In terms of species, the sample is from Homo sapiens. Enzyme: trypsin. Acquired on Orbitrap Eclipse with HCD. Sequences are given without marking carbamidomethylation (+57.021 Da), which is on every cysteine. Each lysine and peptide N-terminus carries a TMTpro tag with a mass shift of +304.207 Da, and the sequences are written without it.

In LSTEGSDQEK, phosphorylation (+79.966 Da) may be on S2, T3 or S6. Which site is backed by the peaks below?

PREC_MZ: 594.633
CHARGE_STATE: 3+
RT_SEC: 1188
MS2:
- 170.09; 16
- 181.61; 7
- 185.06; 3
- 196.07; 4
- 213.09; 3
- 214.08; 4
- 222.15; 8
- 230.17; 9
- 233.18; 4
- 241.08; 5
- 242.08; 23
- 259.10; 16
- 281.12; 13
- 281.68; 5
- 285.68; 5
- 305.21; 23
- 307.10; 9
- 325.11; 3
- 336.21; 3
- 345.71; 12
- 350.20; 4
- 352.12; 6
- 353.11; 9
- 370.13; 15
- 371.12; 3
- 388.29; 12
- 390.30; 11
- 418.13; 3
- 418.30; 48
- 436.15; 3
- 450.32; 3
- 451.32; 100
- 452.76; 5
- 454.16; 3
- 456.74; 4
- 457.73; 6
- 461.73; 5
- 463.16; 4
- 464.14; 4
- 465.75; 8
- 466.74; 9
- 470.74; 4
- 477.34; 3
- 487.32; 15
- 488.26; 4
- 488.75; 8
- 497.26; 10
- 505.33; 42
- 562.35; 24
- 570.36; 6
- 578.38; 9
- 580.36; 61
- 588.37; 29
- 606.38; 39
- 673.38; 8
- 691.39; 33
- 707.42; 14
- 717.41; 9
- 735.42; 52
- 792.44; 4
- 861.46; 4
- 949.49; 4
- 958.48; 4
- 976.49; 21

Ion(s) b3 at 606.38, b4 at 735.42 and b5 at 792.44: match for S6, no match for T3. S6 accounts for b2 at 505.33, b3 at 606.38 and b4 at 735.42, which S2 cannot do. LSTEGS(ph)DQEK, modified at S6.

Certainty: almost certain
Peak assignments: y1 451.32; y2 580.36; b1 418.30; b2 505.33; b3 606.38; b4 735.42; b5 792.44; y2-H2O 562.35; y2-H2O++ 281.68; y3-NH3 691.39; y3-H2O++ 345.71; y6-H3PO4 949.49; b2-H2O 487.32; b3-H2O 588.37; b4-H2O 717.41; b6-H3PO4 861.46; b7-H3PO4 976.49; a1 390.30; a2 477.34; a3 578.38; a4 707.42; whole tag 305.21